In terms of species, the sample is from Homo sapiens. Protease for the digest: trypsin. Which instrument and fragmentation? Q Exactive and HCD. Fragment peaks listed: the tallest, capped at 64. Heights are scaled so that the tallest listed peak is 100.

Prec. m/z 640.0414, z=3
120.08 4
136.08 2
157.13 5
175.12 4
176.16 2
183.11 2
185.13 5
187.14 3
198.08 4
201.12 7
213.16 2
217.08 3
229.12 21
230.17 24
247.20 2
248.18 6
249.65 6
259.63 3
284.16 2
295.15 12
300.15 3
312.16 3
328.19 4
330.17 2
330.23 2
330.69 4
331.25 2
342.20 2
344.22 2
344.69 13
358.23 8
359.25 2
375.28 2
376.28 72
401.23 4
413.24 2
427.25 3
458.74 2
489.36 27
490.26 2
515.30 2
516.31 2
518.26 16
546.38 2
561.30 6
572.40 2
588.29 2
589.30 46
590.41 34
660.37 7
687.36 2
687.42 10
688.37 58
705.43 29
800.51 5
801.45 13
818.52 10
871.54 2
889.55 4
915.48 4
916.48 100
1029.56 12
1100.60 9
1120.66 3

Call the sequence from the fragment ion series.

Taking the precursor at m/z 640.0414 with its charge of 3+, we get a neutral mass of 1917.102 Da.

y-ion series, C-terminus onward, starting at 19.018 (water plus a proton):
y1 376.28: +357.26 = K(+229.16)
y2 489.36: +113.08 = L/I
y3 590.41: +101.05 = T
y4 705.43: +115.02 = D
y5 818.52: +113.09 = L/I
y6 889.55: +71.03 = A
Mass difference, last y ion to MH+: 1028.56 = a gap of unknown composition

Series: b; read from: N-terminus; start: a proton (1.007):
b1 358.23: +357.22 = Q with the terminal +229.16
b2 518.26: +160.03 = C(+57.02)
b3 589.30: +71.04 = A
b4 688.37: +99.07 = V
b5 801.45: +113.08 = L/I
b6 916.48: +115.03 = D
b7 1029.56: +113.08 = L/I
b8 1100.60: +71.04 = A

Answer: the peptide is [TMT6plex]-QC[Carbamidomethyl]AVLDLALDTIK[TMT6plex], with calculated mass 1917.101 Da. These steps cannot tell L from I.

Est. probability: 99%
Peak annotations: [(376.28, "y1"), (489.36, "y2"), (590.41, "y3"), (705.43, "y4"), (818.52, "y5"), (889.55, "y6"), (358.23, "b1"), (518.26, "b2"), (589.30, "b3"), (688.37, "b4"), (801.45, "b5"), (916.48, "b6"), (1029.56, "b7"), (1100.60, "b8"), (359.25, "y1-NH3"), (572.40, "y3-H2O"), (687.42, "y4-H2O"), (344.22, "y4-H2O²⁺"), (800.51, "y5-H2O"), (871.54, "y6-H2O"), (330.23, "a1"), (490.26, "a2"), (561.30, "a3"), (660.37, "a4"), (157.13, "internal LA-CO"), (185.13, "internal LA"), (201.12, "internal LD-CO"), (213.16, "internal VL"), (217.08, "internal DT"), (229.12, "internal LD"), (300.15, "internal DLA"), (312.16, "internal LDT-H2O"), (328.19, "internal VLD"), (330.17, "internal LDT"), (342.20, "internal LDL"), (413.24, "internal LDLA"), (230.17, "whole tag")]